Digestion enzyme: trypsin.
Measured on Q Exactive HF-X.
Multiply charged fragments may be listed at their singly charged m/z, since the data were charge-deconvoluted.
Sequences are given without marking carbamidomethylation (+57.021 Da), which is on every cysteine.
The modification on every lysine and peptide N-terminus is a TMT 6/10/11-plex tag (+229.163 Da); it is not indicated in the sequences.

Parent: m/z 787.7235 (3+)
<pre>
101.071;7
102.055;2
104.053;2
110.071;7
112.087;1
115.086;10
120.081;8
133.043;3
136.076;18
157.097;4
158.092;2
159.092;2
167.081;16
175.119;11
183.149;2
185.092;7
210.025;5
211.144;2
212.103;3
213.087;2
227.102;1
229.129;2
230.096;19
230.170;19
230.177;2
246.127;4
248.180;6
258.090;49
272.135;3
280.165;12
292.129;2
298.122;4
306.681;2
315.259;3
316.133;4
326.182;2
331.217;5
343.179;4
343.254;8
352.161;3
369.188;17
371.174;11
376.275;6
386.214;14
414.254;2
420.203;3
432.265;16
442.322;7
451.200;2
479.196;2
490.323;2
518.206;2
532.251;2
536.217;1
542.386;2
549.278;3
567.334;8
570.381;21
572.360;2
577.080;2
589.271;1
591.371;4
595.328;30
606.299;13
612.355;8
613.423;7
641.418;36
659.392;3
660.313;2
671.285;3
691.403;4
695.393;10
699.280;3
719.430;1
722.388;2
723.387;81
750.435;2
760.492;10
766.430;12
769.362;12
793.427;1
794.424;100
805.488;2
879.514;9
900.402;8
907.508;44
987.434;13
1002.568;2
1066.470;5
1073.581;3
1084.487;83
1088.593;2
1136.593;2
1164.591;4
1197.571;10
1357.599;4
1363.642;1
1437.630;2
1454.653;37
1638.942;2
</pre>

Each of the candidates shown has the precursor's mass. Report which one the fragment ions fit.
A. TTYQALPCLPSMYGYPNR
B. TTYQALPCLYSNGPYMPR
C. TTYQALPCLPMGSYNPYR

A, TTYQALPCLPSMYGYPNR. The b and y ions that match come to 18 for A, 12 for B and 14 for C.

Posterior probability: 99%
Annotation: 175.119 y1 | 386.214 y3 | 549.278 y4 | 606.299 y5 | 769.362 y6 | 900.402 y7 | 987.434 y8 | 1084.487 y9 | 1197.571 y10 | 1357.599 y11 | 1454.653 y12 | 331.217 b1 | 432.265 b2 | 595.328 b3 | 723.387 b4 | 794.424 b5 | 907.508 b6 | 1164.591 b8 | 158.092 y1-NH3 | 272.135 y2-NH3 | 369.188 y3-NH3 | 532.251 y4-NH3 | 589.271 y5-NH3 | 1066.470 y9-H2O | 1437.630 y12-NH3 | 414.254 b2-H2O | 567.334 a3 | 695.393 a4 | 766.430 a5 | 879.514 a6 | 1136.593 a8 | 157.097 int. PS-CO | 167.081 int. PS-H2O | 183.149 int. LP-CO | 185.092 int. PS | 211.144 int. LP | 212.103 int. PN | 230.096 int. PC-CO | 258.090 int. PC | 292.129 int. YQ | 298.122 int. PSM-H2O | 316.133 int. PSM | 371.174 int. LPC | 479.196 int. PSMY | 536.217 int. PSMYG | 699.280 int. PSMYGY | 101.071 Imm-Q | 104.053 Imm-M | 112.087 Imm-R-NH3 | 133.043 Imm-C(cam) | 136.076 Imm-Y | 230.170 intact tag